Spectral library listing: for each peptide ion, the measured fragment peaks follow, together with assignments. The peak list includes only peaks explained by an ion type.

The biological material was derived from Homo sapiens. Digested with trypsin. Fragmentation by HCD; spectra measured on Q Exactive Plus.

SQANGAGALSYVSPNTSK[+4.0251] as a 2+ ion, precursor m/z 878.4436
• 151.138 → 6 y1
• 186.089 → 8 int(AN)
• 199.072 → 7 b2-NH3
• 216.098 → 97 b2
• 238.169 → 10 y2
• 243.109 → 11 int(ANG)
• 269.125 → 13 b3-H2O
• 287.135 → 35 b3
• 313.151 → 9 int(PNT)
• 339.218 → 12 y3
• 384.153 → 7 b4-NH3
• 400.184 → 8 int(SPNT)
• 401.179 → 9 b4
• 441.170 → 11 b5-NH3
• 458.200 → 11 b5
• 511.229 → 8 b6-H2O
• 512.214 → 8 b6-NH3
• 533.292 → 7 y5-NH3
• 550.314 → 100 y5
• 569.235 → 8 b7-NH3
• 620.324 → 7 y6-NH3
• 637.348 → 98 y6
• 640.266 → 11 b8-NH3
• 657.296 → 8 b8
• 736.418 → 27 y7
• 899.481 → 33 y8
• 986.509 → 71 y9
• 1099.596 → 56 y10
• 1170.630 → 17 y11
• 1227.653 → 85 y12
• 1298.699 → 23 y13
• 1469.768 → 25 y15
• 1540.794 → 16 y16
Confidence: secure

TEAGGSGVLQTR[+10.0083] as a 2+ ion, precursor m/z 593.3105
• 185.127 → 7 y1
• 203.103 → 73 a2
• 213.087 → 14 b2-H2O
• 231.098 → 66 b2
• 286.175 → 6 y2
• 302.133 → 6 b3
• 341.146 → 12 b4-H2O
• 359.156 → 6 b4
• 414.233 → 8 y3
• 527.320 → 18 y4
• 683.407 → 27 y6
• 827.467 → 17 y8
• 884.487 → 51 y9
• 955.520 → 100 y10
Confidence: secure

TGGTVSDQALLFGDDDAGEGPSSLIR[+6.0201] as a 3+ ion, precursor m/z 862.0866
• 181.139 → 23 y1
• 187.071 → 9 int(DA)
• 205.098 → 5 int(FG)
• 216.098 → 5 b3
• 231.062 → 4 int(DD)
• 242.114 → 7 int(GPS)
• 244.092 → 7 int(DQ)
• 288.082 → 6 int(GDD)
• 294.223 → 9 y2
• 299.136 → 10 b4-H2O
• 302.099 → 4 int(DDA)
• 317.146 → 6 b4
• 320.124 → 6 int(FGD)
• 339.716 → 9 y6++
• 346.089 → 4 int(DDD)
• 398.207 → 10 b5-H2O
• 402.162 → 6 int(SDQA)
• 403.110 → 11 int(GDDD)
• 407.308 → 7 y3
• 416.217 → 5 b5
• 435.150 → 7 int(FGDD)
• 494.340 → 11 y4
• 581.374 → 8 y5
• 618.276 → 4 b7
• 678.424 → 38 y6
• 718.420 → 4 y7-NH3
• 728.315 → 7 b8-H2O
• 735.446 → 100 y7
• 746.334 → 6 b8
• 771.368 → 4 y15++
• 799.360 → 13 b9-H2O
• 817.369 → 16 b9
• 864.489 → 22 y8
• 912.444 → 18 b10-H2O
• 921.511 → 80 y9
• 930.453 → 17 b10
• 992.547 → 28 y10
• 1025.532 → 13 b11-H2O
• 1043.541 → 11 b11
• 1107.574 → 14 y11
• 1222.598 → 9 y12
• 1337.630 → 8 y13
• 1394.651 → 26 y14
• 1541.732 → 11 y15
Confidence: secure

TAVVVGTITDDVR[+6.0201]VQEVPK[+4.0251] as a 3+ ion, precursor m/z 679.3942
• 151.138 → 12 y1
• 157.098 → 11 int(VG)
• 171.113 → 11 int(AV)
• 171.149 → 35 int(VV-CO)
• 173.092 → 96 b2
• 187.144 → 12 int(TI-CO)
• 199.144 → 26 int(VV)
• 215.141 → 5 int(TI)
• 230.180 → 14 y2-H2O
• 248.191 → 100 y2
• 254.151 → 10 b3-H2O
• 258.145 → 6 int(VGT)
• 272.161 → 85 b3
• 343.236 → 12 a4
• 347.260 → 10 y3
• 353.219 → 8 b4-H2O
• 371.230 → 27 b4
• 482.815 → 9 y8++
• 648.369 → 6 y11++
• 704.908 → 9 y12++
• 755.431 → 8 y13++
• 755.935 → 9 y13++ iso1
• 774.941 → 5 y14-H2O++
• 783.942 → 60 y14++
• 833.476 → 45 y15++
• 883.007 → 24 y16++
• 932.548 → 6 y17++
• 964.616 → 10 y8
• 1194.665 → 5 y10
• 1295.728 → 17 y11
• 1390.782 → 5 y12-H2O
• 1408.816 → 5 y12
• 1566.874 → 7 y14
Confidence: secure

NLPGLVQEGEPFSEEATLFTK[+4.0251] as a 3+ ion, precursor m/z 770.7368
• 187.072 → 15 int(EG)
• 187.144 → 17 int(TL-CO)
• 200.140 → 100 a2
• 215.140 → 8 int(TL)
• 217.082 → 8 int(SE)
• 217.134 → 42 int(PF-CO)
• 221.129 → 9 int(FT-CO)
• 228.134 → 30 b2
• 245.129 → 19 int(PF)
• 249.124 → 11 int(FT)
• 252.185 → 14 y2
• 258.109 → 10 int(QE)
• 268.166 → 35 int(LPG)
• 332.162 → 10 int(PFS)
• 341.218 → 8 int(LVQ)
• 367.235 → 22 int(PGLV)
• 399.257 → 17 y3
• 444.173 → 9 int(QEGE)
• 467.299 → 6 a5
• 495.285 → 20 b5
• 512.340 → 9 y4
• 594.362 → 10 b6
• 613.386 → 13 y5
• 628.333 → 7 y11-H2O++
• 637.334 → 33 y11++
• 684.426 → 15 y6
• 813.468 → 21 y7
• 942.502 → 18 y8
• 1011.522 → 6 y9-H2O
• 1029.542 → 42 y9
• 1037.533 → 14 b10
• 1176.608 → 16 y10
• 1273.672 → 34 y11
Confidence: secure